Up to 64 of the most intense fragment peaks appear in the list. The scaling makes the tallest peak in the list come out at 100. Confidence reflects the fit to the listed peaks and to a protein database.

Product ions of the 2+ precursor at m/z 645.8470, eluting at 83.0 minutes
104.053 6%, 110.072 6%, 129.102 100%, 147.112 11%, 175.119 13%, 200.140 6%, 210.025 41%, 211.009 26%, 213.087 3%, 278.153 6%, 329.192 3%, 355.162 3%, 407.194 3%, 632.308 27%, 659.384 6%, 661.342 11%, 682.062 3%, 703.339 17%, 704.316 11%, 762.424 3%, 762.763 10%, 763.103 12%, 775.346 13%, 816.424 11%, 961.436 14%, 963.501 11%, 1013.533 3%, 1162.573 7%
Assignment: KAQFLAPQEMK
Certainty: 99%
Alternatives: none close
Mods: none | Precursor mass error: -0.6 ppm | Bonds covered: 9 of 10 | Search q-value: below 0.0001 | Taxon: Pseudomonas putida | Precursor neutral mass: 1289.679 Da | Order not shown by the fragments: P7-Q8
What each peak is: 104.053 is immonium M, 129.102 is y1-H2O, 147.112 is y1, 200.140 is b2, 278.153 is y2, 355.162 is int(PQE), 407.194 is y3, 632.308 is y5, 659.384 is b6, 703.339 is y6, 816.424 is y7, 963.501 is y8, 1013.533 is b9, 1162.573 is y10

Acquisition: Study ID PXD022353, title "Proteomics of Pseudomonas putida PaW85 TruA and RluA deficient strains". In terms of species, the sample is from Pseudomonas putida KT2440. Recorded for this sample: strain: PaW85 (KT2440 isogenic); material: whole cells; genotype: truA deletion; medium: M9 glucose + casamino acids; time: mid-log phase. The digesting enzyme was trypsin. These spectra were measured on LTQ Orbitrap XL.